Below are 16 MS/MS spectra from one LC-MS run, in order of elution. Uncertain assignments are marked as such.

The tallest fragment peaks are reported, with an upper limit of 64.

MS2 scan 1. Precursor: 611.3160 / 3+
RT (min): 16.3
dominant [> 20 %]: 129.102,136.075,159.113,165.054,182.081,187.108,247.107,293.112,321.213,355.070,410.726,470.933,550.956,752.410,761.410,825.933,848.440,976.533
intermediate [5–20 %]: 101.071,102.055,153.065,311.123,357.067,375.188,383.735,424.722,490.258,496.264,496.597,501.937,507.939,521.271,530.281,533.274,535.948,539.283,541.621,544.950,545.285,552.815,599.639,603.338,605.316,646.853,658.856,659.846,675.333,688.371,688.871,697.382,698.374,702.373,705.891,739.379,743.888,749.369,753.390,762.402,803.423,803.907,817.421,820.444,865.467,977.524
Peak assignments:
- Imm-Q, 101.071
- Imm-E, 102.055
- Imm-Y, 136.075
- a2, 159.113
- y1, 182.081
- b2, 187.108
- y2-H2O, 293.112
- y2, 311.123
- b6++, 375.188
- b7++, 424.722
- y9-H2O++, 533.274
- b9++, 552.815
- b10++, 603.338
- precursor-H2O+++, 605.316
- b11++, 646.853
- b12-H2O++, 688.371
- b12-NH3++, 688.871
- b12++, 697.382
- b6, 749.369
- b13-H2O++, 752.410
- b13++, 761.410
- b14-NH3++, 817.421
- a7, 820.444
- b14++, 825.933
- b7, 848.440
- b8, 976.533
Peptide matches:
#1 SVVRRC(+47.98)VKKTSTQEY (confidence 80%)

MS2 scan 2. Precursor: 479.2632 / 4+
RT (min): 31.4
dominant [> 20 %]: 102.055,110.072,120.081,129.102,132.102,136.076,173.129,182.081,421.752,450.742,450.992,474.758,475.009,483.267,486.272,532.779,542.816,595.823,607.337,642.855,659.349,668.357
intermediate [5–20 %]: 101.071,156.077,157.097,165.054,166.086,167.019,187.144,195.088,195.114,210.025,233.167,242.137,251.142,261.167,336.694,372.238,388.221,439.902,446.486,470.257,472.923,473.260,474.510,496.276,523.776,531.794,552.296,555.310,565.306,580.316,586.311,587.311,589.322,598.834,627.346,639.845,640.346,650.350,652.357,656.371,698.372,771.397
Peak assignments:
- Imm-Q, 101.071
- Imm-E, 102.055
- y1, 132.102
- b4-H2O++, 242.137
- b4++, 251.142
- b3, 372.238
- y7++, 421.752
- precursor-H2O++++, 474.510
- precursor-NH3++++, 474.758
- precursor-NH3++++ M+1, 475.009
- b4-H2O, 483.267
- y8++, 486.272
- y9++, 542.816
- y15+++, 586.311
- y10++, 607.337
- y11++, 642.855
- y12-NH3++, 698.372
- y13++, 771.397
Peptide matches:
#1 RSKEQAELEAARQRQL at M+1 (confidence 99%)
PTMs: none
Chemical formula: C78H137N29O27
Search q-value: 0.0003

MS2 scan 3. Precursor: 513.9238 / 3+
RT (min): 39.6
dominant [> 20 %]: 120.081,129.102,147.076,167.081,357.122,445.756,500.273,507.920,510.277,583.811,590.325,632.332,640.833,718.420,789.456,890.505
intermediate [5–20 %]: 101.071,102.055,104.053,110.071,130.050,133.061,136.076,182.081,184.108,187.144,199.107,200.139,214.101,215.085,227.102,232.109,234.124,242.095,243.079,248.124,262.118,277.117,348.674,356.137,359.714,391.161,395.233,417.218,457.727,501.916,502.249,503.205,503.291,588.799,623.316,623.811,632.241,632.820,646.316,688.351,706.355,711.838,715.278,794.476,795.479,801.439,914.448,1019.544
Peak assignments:
- a1, 101.071
- Imm-E, 102.055
- Imm-M, 104.053
- Imm-F, 120.081
- y1-NH3, 130.050
- y1, 147.076
- internal-AK, 200.139
- a2, 232.109
- internal-NF-CO, 234.124
- b2-H2O, 242.095
- b2-NH3, 243.079
- y2, 248.124
- internal-NF, 262.118
- internal-FE, 277.117
- b3-H2O, 356.137
- b3-NH3, 357.122
- y6++, 359.714
- internal-NFE, 391.161
- y7++, 395.233
- y8++, 445.756
- b4-H2O, 503.205
- y4, 503.291
- precursor-H2O+++, 507.920
- y9++, 510.277
- y10++, 583.811
- y5, 590.325
- y11++, 640.833
- y12++, 706.355
- y6, 718.420
- y7, 789.456
- y8, 890.505
- y9, 1019.544
Peptide matches:
#1 QMNFETAKSRVTQ (confidence 99%)
PTMs: none
Chemical formula: C64H106N20O22S
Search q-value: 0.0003

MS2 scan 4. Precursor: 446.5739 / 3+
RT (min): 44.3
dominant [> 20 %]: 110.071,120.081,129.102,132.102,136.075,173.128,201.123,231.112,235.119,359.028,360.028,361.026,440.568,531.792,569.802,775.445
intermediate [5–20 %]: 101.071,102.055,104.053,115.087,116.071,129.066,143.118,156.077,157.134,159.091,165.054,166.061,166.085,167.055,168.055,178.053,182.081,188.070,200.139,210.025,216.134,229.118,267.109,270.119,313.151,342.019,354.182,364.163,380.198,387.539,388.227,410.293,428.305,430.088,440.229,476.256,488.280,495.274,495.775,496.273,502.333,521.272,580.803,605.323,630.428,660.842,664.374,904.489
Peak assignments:
- a1, 101.071
- Imm-E, 102.055
- Imm-F, 120.081
- y1, 132.102
- precursor-H2O+++, 440.568
- y8++, 488.280
- y4, 502.333
- y9++, 531.792
- y10++, 605.323
- y5, 630.428
Peptide matches:
#1 QFSSEEKRTLL (confidence 95%)
PTMs: none
Chemical formula: C58H96N16O20
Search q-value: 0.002

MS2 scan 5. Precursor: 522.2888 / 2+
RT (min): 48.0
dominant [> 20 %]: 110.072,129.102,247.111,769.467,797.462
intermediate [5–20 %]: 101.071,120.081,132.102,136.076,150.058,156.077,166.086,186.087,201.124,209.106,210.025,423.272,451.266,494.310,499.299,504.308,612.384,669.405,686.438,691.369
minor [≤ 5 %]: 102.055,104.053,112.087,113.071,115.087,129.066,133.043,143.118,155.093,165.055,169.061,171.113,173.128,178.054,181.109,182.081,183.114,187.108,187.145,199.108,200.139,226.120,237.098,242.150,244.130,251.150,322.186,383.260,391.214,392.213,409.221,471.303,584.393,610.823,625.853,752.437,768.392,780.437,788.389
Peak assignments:
- Imm-Q, 101.071
- Imm-M, 104.053
- Imm-R-NH3, 112.087
- y1, 150.058
- y2, 247.111
- a4, 471.303
- b4, 499.299
- b5, 612.384
- b6, 669.405
- a7, 769.467
- b7-NH3, 780.437
- b7, 797.462
Peptide matches:
#1 RQTIIGQPM (confidence 99%)
PTMs: none
Chemical formula: C44H78N14O13S
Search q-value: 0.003

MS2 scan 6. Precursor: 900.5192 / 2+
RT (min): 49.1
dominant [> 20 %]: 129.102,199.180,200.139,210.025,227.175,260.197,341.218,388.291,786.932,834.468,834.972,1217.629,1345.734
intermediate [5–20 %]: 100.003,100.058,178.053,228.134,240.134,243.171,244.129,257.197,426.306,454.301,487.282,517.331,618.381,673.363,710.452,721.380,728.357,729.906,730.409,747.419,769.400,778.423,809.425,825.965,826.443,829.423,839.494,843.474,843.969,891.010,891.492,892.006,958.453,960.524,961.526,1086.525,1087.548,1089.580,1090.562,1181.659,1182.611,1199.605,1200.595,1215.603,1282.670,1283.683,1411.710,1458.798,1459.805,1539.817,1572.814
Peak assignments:
- a2, 199.180
- internal-IN-CO, 200.139
- b2, 227.175
- internal-IN, 228.134
- y2-NH3, 243.171
- internal-KK, 257.197
- y2, 260.197
- b3, 341.218
- y3, 388.291
- a4, 426.306
- b4, 454.301
- y4, 517.331
- y5, 618.381
- y11++, 673.363
- b6, 710.452
- y12++, 729.906
- y6-NH3, 730.409
- y6, 747.419
- y13-NH3++, 778.423
- y13++, 786.932
- b14-NH3++, 825.965
- b14++, 834.468
- y14-NH3++, 834.972
- b7, 839.494
- y14++, 843.474
- y14++ M+1, 843.969
- precursor-H2O++, 891.010
- precursor-NH3++, 891.492
- y8, 960.524
- y8 M+1, 961.526
- y9, 1089.580
- b10, 1181.659
- y10-H2O, 1199.605
- y10-NH3, 1200.595
- y10, 1217.629
- y11, 1345.734
- y12, 1458.798
- y12 M+1, 1459.805
- b13, 1539.817
Peptide matches:
#1 LINIKQENVETEKKL at M+1 (confidence 99%)
PTMs: none
Chemical formula: C79H139N21O26
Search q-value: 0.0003

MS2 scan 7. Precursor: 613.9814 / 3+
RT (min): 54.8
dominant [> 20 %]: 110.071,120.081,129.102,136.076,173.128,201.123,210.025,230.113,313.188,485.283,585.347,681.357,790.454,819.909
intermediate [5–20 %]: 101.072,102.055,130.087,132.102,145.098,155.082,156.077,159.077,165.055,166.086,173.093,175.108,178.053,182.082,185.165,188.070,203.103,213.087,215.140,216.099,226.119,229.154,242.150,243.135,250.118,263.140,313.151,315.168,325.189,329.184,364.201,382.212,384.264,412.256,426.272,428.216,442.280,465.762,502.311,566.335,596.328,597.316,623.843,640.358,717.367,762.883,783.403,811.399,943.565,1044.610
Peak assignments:
- Imm-Q, 101.072
- y1, 132.102
- Imm-Y, 136.076
- a2, 173.128
- b2, 201.123
- y2-H2O, 242.150
- y2-NH3, 243.135
- b3, 315.168
- internal-TVQ, 329.184
- y11++, 566.335
- y12++, 623.843
- y13++, 681.357
- y14++, 762.883
- y15-NH3++, 811.399
- y15++, 819.909
- y9, 943.565
- y10, 1044.610
Peptide matches:
#1 SLNYDDSTAAGRKTVQL at M+1 (confidence 99%)
PTMs: none
Chemical formula: C77H127N23O29
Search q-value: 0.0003

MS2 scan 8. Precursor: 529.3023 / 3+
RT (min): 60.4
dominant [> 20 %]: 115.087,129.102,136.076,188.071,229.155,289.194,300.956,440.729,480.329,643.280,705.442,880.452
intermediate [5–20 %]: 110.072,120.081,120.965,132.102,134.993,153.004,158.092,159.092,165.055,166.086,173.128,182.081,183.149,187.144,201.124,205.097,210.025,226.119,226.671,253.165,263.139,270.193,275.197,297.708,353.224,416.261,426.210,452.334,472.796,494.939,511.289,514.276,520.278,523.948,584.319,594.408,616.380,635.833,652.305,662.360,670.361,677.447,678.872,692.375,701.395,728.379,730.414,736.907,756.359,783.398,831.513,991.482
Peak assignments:
- y1, 132.102
- y2, 229.155
- b2-NH3, 253.165
- b2, 270.193
- b5++, 289.194
- b6++, 353.224
- internal-PGDR, 426.210
- y8++, 440.729
- a4, 452.334
- b4, 480.329
- internal-PGDRPE, 652.305
- b12-NH3++, 670.361
- a6, 677.447
- b12++, 678.872
- b6, 705.442
- y7, 783.398
- y8, 880.452
- y9-NH3, 991.482
Peptide matches:
#1 IRPLPQPGDRPEPL at M+1 (confidence 99%)
PTMs: none
Chemical formula: C71H117N21O20
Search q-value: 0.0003

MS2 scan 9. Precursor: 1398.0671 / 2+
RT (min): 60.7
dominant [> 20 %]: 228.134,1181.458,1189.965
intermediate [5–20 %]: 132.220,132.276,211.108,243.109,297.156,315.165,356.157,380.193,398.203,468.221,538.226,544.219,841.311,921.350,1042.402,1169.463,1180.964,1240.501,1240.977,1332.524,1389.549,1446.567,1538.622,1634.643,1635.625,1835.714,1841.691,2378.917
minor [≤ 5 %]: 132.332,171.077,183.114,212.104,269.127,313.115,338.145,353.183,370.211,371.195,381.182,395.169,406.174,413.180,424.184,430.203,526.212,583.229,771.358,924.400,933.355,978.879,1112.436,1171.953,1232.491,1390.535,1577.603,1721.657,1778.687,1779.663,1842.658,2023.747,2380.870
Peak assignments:
- b2-NH3, 211.108
- internal-PGG, 212.104
- b2, 228.134
- internal-NQ, 243.109
- b3-H2O, 297.156
- b3, 315.165
- internal-PGGGS, 356.157
- b4-H2O, 398.203
- y4-H2O, 406.174
- internal-PGGGSG, 413.180
- y4, 424.184
- y5, 538.226
- b9, 771.358
- y8, 841.311
- y10, 1112.436
- y11, 1169.463
- y26-H2O++, 1180.964
- y26-NH3++, 1181.458
- y26++, 1189.965
- y27++, 1240.501
- y12, 1332.524
- y13, 1389.549
- y14, 1446.567
- y15, 1577.603
- y16, 1634.643
- y17, 1721.657
- y18, 1778.687
- y19, 1835.714
- y21, 2023.747
- y26, 2378.917
Peptide matches:
#1 LNSTPGGGSGMGGSGMGGYGRDGMDNQGGY at M+1 (confidence 99%)
PTMs: none
Chemical formula: C110H168N36O44S3
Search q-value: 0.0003

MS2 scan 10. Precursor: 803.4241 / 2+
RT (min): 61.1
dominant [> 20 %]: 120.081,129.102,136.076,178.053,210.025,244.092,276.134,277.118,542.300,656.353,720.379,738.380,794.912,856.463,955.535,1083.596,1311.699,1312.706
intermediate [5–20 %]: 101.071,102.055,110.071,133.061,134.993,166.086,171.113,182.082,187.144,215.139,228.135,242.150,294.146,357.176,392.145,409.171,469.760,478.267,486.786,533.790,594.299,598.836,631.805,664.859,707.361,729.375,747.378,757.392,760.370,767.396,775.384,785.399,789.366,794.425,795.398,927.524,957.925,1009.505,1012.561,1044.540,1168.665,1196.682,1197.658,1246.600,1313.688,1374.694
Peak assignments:
- Imm-Q, 101.071
- Imm-E, 102.055
- Imm-F, 120.081
- y1, 166.086
- y2-H2O, 276.134
- y2-NH3, 277.118
- y2, 294.146
- internal-QEV, 357.176
- y3-NH3, 392.145
- y3, 409.171
- b8-NH3++, 469.760
- b8++, 478.267
- b9-NH3++, 533.790
- b9++, 542.300
- b10++, 598.836
- b11++, 656.353
- b12++, 720.379
- b6, 757.392
- precursor-NH3++, 794.425
- b7, 856.463
- b8, 955.535
- b9, 1083.596
- b10, 1196.682
- b11, 1311.699
- b11 M+1, 1312.706
Peptide matches:
#1 SRKQQEVVQIDQF at M+1 (confidence 99%)
PTMs: none
Chemical formula: C69H113N21O23
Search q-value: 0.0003

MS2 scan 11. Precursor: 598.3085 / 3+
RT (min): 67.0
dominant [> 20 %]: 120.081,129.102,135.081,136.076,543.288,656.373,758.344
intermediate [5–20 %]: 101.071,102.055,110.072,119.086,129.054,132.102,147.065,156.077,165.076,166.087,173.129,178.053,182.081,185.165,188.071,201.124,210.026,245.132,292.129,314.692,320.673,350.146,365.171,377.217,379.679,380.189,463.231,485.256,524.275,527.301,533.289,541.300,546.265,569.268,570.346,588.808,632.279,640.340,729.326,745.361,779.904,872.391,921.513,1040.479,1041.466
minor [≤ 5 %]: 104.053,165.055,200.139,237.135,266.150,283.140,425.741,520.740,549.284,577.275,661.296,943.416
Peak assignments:
- Imm-H, 110.072
- Imm-Y, 136.076
- y1, 182.081
- internal-PPA, 266.150
- internal-PAN, 283.140
- internal-PDH, 350.146
- b7++, 377.217
- y7++, 379.679
- b8++, 425.741
- internal-PDHI, 463.231
- y10++, 520.740
- b5, 543.288
- y5, 546.265
- y11++, 569.268
- internal-PDHIGG, 577.275
- internal-PANPDH, 632.279
- b6, 656.373
- y6, 661.296
- y7, 758.344
- y8, 872.391
- b9, 921.513
- y9, 943.416
- y10, 1040.479
Peptide matches:
#1 SRIADLPPANPDHIGGY (confidence 90%)
PTMs: none
Chemical formula: C79H121N23O25
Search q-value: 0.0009

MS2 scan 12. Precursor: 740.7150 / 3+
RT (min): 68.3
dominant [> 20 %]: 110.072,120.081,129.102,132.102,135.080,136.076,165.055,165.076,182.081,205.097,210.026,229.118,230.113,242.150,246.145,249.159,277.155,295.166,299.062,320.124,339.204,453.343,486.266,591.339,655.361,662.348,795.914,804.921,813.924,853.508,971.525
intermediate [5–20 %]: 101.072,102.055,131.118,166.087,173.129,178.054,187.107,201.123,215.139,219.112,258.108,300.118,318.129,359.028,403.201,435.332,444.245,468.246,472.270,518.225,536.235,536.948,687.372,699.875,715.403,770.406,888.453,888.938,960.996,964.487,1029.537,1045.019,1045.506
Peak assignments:
- Imm-Q, 101.072
- Imm-E, 102.055
- y1, 132.102
- Imm-Y, 136.076
- y2-NH3, 229.118
- b2, 242.150
- y2, 246.145
- y4, 444.245
- y6, 687.372
- b7, 853.508
- b15++, 888.453
- y8, 964.487
- y18-NH3++, 1045.019
Peptide matches:
#1 IQEKLQIASDENYKDPTNL at M+1 (confidence 90%)
PTMs: none
Chemical formula: C96H155N25O35
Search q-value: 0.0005

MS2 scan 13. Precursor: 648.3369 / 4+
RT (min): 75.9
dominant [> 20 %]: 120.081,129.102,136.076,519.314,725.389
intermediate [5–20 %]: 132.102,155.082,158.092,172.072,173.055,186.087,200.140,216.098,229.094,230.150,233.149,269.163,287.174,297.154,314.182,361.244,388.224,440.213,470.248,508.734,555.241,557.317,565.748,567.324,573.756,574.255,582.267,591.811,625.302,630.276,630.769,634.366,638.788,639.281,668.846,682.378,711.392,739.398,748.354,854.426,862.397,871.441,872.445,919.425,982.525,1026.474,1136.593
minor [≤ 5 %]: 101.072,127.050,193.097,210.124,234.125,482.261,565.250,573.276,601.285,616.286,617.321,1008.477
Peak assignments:
- y1, 132.102
- Imm-Y, 136.076
- a2, 158.092
- b2, 186.087
- y2, 233.149
- internal-GTK-H2O, 269.163
- internal-GTK, 287.174
- b3-NH3, 297.154
- b3, 314.182
- y3, 361.244
- internal-PGLGD, 440.213
- internal-PGVID, 482.261
- y5, 519.314
- internal-PGLGDD, 555.241
- b6, 567.324
- b12++, 591.811
- b19+++, 617.321
- y6, 682.378
- b15++, 725.389
- y7, 739.398
- y8, 854.426
- y10, 1026.474
Peptide matches:
#1 NAKPGVIDSKGDIPGLGDDGYGTKTL at M+2 (confidence 99%)
PTMs: none
Chemical formula: C112H182N30O40
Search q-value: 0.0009

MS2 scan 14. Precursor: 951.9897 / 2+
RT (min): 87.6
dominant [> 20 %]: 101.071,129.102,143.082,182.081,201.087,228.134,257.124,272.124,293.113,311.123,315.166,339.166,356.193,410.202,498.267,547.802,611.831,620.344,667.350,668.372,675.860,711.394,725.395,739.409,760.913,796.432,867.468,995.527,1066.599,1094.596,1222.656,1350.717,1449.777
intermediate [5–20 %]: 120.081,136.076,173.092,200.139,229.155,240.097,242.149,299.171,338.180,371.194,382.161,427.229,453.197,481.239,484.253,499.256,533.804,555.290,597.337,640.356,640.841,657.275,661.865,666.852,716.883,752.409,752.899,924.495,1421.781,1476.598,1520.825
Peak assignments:
- Imm-Q, 101.071
- Imm-Y, 136.076
- internal-AA, 143.082
- internal-AE-CO, 173.092
- y1, 182.081
- internal-QV-CO, 200.139
- internal-AE, 201.087
- internal-QV, 228.134
- a3, 242.149
- internal-QQ, 257.124
- internal-AAE, 272.124
- y2-H2O, 293.113
- internal-QVA, 299.171
- y2, 311.123
- internal-QQV, 356.193
- internal-VAAE, 371.194
- y3, 382.161
- internal-AQQV, 427.229
- y4, 453.197
- internal-PTRE, 484.253
- b9++, 498.267
- b10++, 547.802
- b5, 555.290
- internal-PTREL, 597.337
- b11++, 611.831
- b12-H2O++, 666.852
- b12-NH3++, 667.350
- b6, 668.372
- b12++, 675.860
- b13-NH3++, 716.883
- b13++, 725.395
- b7, 739.409
- b14++, 760.913
- b15++, 796.432
- b8, 867.468
- b9, 995.527
- a10, 1066.599
- b10, 1094.596
- b11, 1222.656
- b12, 1350.717
- a13, 1421.781
- b13, 1449.777
- b14, 1520.825
Peptide matches:
#1 APTRELAQQVQQVAAEY at M+1 (confidence 99%)
PTMs: none
Chemical formula: C82H132N24O28
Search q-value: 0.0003

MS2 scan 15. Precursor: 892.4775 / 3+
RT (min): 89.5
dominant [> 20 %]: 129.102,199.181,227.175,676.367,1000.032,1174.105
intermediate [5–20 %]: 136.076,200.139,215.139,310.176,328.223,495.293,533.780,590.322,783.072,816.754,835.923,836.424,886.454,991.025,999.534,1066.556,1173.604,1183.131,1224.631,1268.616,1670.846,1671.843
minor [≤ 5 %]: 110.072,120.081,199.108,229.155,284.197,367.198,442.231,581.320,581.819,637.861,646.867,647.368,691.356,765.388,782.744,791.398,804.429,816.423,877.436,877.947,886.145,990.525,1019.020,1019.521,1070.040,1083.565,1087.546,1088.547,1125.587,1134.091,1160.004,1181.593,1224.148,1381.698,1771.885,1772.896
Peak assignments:
- Imm-H, 110.072
- Imm-F, 120.081
- Imm-Y, 136.076
- internal-TP, 199.108
- a2, 199.181
- internal-AK, 200.139
- internal-IT, 215.139
- b2, 227.175
- y2, 310.176
- b3, 328.223
- internal-PPTA, 367.198
- internal-PSEK, 442.231
- internal-PPTAK, 495.293
- y9++, 533.780
- b11-H2O++, 581.320
- b11-H2O++ M+1, 581.819
- b11++, 590.322
- b12-H2O++, 637.861
- b12++, 646.867
- b12++ M+1, 647.368
- y6, 676.367
- y12++, 691.356
- y7, 791.398
- b15++, 804.429
- y22+++, 816.423
- y22+++ M+1, 816.754
- precursor-NH3+++, 886.145
- b18-H2O++, 990.525
- b18-NH3++, 991.025
- b18++, 999.534
- b18++ M+1, 1000.032
- y9, 1066.556
- y21++, 1173.604
- b22-NH3++, 1174.105
- y10, 1181.593
- y11, 1268.616
- y12, 1381.698
Peptide matches:
#1 LITPSEKSVHSLISDFKDPPTAKY at M+2 (confidence 90%)
PTMs: none
Chemical formula: C122H193N29O38
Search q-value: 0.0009

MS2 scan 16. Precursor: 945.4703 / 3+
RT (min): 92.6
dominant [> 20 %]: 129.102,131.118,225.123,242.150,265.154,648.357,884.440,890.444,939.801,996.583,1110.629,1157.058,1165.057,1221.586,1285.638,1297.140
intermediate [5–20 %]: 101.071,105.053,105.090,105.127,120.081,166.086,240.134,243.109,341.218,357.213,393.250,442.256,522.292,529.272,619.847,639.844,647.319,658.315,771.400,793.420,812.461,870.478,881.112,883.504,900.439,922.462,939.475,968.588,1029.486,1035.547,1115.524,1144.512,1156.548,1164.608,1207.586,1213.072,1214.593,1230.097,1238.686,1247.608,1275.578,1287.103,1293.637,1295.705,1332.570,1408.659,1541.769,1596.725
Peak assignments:
- Imm-Q, 101.071
- Imm-F, 120.081
- y1, 166.086
- b2-NH3, 225.123
- b2, 242.150
- internal-NQ, 243.109
- y2, 265.154
- b3, 341.218
- internal-EKV, 357.213
- y3, 393.250
- b8++, 442.256
- y4, 522.292
- internal-RDEK, 529.272
- b11++, 619.847
- b12-NH3++, 639.844
- y10++, 647.319
- b12++, 648.357
- b14++, 771.400
- y6, 793.420
- b7, 812.461
- b8, 883.504
- b16++, 900.439
- y7, 922.462
- precursor-H2O+++, 939.475
- precursor-NH3+++, 939.801
- a9, 968.588
- b9, 996.583
- y8, 1035.547
- b10, 1110.629
- b20++, 1157.058
- b21-NH3++, 1213.072
- b21++, 1221.586
- b11, 1238.686
- y21++, 1247.608
- b22++, 1285.638
- y10, 1293.637
- b12, 1295.705
- y22++, 1297.140
- y11, 1408.659
- b14, 1541.769
- y13, 1596.725
Peptide matches:
#1 LQVTVRDAINQGMDEELERDEKVF (confidence 99%)
PTMs: none
Chemical formula: C120H196N34O43S
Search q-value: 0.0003

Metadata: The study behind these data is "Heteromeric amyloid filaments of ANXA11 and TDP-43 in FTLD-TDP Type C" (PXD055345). Source species: Homo sapiens. The sample: material: prefrontal cortex, sarkosyl-insoluble filament extract; clinical group: FTLD-TDP type C; extract: sarkosyl-insoluble, chymotrypsin digest; fraction: 3. Peptides were generated by digestion with chymotrypsin. For these measurements the instrument was Q Exactive Plus and fragmentation was done by HCD.